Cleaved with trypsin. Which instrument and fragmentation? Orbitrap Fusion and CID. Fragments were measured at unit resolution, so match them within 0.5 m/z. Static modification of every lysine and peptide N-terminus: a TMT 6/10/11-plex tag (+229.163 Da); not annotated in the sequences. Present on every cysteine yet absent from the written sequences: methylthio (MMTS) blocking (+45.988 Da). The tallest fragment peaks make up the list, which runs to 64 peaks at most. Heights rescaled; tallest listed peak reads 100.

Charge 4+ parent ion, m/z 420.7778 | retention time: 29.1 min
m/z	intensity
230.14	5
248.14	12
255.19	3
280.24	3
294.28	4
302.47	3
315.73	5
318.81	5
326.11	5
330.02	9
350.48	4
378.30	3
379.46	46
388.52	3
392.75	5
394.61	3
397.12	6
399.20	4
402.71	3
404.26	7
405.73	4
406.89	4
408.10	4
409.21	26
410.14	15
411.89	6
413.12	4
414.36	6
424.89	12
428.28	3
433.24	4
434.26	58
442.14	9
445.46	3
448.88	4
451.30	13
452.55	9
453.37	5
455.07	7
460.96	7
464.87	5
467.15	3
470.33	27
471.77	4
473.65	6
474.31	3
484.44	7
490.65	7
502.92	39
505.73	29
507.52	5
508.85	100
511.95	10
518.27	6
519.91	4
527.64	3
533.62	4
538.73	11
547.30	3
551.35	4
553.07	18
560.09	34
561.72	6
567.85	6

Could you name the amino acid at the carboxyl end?
R, that is, arginine.

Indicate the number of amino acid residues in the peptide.
The peptide has 9 residues.

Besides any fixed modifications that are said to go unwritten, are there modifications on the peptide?
Modifications to report: none.

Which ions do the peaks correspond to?
511.95 = y7²⁺, 330.02 = b2²⁺, 442.14 = b4²⁺, 502.92 = b8³⁺

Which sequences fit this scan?
KAPQPAKPR
Estimated confidence: 90%

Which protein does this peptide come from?
Protein deacetylase HDAC6 (HDAC6, Q9UBN7), residues 854 to 862.